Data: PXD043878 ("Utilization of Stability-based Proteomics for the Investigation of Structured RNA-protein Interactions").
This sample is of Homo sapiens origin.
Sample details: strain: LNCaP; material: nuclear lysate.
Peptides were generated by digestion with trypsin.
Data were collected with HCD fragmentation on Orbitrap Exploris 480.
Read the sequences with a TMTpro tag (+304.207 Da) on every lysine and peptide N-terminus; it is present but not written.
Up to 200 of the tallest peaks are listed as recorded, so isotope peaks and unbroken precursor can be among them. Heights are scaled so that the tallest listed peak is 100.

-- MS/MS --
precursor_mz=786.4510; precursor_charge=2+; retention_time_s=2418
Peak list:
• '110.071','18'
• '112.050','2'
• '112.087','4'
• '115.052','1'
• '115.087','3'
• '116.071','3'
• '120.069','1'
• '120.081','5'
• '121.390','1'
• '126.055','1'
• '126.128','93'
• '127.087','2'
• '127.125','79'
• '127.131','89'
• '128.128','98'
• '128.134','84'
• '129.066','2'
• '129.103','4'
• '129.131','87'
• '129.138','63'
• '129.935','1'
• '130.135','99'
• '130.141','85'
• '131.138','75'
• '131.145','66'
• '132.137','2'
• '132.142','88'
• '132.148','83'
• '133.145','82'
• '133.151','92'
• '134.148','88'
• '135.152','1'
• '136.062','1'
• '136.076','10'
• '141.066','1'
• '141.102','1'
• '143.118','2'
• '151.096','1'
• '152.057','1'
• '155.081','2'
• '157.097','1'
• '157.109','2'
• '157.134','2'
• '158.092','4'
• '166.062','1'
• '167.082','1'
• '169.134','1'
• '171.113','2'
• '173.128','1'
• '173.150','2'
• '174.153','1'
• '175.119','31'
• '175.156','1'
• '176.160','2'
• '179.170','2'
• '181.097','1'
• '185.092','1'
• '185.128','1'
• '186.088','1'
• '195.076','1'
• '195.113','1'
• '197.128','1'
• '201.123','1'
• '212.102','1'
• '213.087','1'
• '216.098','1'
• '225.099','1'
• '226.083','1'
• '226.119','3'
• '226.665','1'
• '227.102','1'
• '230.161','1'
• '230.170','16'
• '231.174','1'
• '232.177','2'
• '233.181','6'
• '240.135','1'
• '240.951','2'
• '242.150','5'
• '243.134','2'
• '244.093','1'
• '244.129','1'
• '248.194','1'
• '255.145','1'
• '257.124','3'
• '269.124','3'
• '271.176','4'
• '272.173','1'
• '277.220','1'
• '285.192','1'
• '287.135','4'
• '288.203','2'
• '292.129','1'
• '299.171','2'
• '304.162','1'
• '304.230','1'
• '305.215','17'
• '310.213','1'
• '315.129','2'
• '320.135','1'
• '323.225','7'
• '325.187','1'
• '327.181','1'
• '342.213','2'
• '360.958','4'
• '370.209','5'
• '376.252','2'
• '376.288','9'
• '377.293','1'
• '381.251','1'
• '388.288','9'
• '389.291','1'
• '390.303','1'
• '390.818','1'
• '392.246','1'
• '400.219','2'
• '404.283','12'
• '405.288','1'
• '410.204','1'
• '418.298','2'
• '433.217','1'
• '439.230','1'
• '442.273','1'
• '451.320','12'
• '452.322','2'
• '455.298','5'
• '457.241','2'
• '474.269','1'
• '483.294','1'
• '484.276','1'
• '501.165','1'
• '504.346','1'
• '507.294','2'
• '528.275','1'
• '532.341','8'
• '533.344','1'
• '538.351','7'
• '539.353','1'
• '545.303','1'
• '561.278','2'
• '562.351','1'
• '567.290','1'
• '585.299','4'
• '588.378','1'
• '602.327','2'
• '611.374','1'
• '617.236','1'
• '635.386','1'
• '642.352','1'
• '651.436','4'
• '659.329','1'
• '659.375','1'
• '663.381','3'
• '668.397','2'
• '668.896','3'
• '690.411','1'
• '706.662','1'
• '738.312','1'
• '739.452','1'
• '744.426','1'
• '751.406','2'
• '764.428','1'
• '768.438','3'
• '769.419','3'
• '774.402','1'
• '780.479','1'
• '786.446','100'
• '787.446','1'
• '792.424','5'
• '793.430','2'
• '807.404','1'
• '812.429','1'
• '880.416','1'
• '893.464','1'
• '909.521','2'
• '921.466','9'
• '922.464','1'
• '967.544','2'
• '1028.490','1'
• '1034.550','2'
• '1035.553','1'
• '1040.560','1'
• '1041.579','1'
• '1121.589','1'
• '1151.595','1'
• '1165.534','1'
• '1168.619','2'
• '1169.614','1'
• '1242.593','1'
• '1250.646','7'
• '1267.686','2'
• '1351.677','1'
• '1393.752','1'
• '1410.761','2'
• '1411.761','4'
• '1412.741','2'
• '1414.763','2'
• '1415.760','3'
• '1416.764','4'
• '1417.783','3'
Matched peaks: reporter (126.128) | reporter (127.125) | reporter (127.131) | reporter (128.128) | reporter (128.134) | reporter (129.131) | reporter (129.138) | reporter (130.135) | reporter (130.141) | reporter (131.138) | reporter (131.145) | reporter (132.137) | reporter (132.142) | reporter (132.148) | reporter (133.145) | reporter (133.151) | reporter (134.148) | reporter (135.152) | whole tag (305.215) | a1 (376.288) | a1 13C (377.293) | b1 (404.283) | b1 13C (405.288) | y1 (451.320) | y1 13C (452.322) | a2 (504.346) | b2 (532.341) | b2 13C (533.344) | y2 (538.351) | y2 13C (539.353) | a3 (635.386) | y3 (651.436) | b3 (663.381) | a4 (764.428) | y4 (780.479) | precursor 2+ (786.446) | b4 (792.424) | b4 13C (793.430) | y5 (909.521) | b5 (921.466) | b5 13C (922.464) | b6 (1034.550) | b6 13C (1035.553) | y6 (1040.560) | b7 (1121.589) | y7-NH3 (1151.595) | y7 (1168.619) | y7 13C (1169.614)
Match: VQMEELSK - confident
Modified residues: only the fixed ones
Molecular formula: C56[13C]14H120N12[15N]4O21S
Theoretical neutral mass: 1570.8886 Da
Explained intensity: 82%
From protein: Plectin (PLEC, Q15149)
Protein positions: 2372-2379
Taxon: Homo sapiens